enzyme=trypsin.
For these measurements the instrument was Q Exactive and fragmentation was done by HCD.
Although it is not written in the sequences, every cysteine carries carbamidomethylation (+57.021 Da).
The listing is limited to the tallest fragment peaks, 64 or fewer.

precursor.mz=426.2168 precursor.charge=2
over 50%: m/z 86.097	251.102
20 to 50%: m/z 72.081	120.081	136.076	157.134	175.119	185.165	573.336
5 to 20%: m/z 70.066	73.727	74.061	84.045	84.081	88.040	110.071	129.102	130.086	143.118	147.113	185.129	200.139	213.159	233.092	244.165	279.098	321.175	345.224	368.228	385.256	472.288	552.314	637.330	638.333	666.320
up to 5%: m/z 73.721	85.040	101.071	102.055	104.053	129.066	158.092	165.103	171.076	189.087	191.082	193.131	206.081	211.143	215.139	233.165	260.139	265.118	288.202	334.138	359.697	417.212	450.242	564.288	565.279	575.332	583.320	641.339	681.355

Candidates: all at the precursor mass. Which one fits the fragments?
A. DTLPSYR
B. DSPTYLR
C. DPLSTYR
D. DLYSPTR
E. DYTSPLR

Answer E: DYTSPLR.

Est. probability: 0.99
Peaks accounted for:
70.066  Imm-P
74.061  Imm-T
86.097  Imm-L/I
88.040  a(1)
136.076  Imm-Y
158.092  y(1)-NH3
171.076  int. TS-H2O
175.119  y(1)
189.087  int. TS
211.143  int. PL
251.102  a(2)
265.118  int. YT
279.098  b(2)
288.202  y(2)
359.697  y(6)-H2O++
368.228  y(3)-NH3
385.256  y(3)
417.212  p-H2O++
472.288  y(4)
573.336  y(5)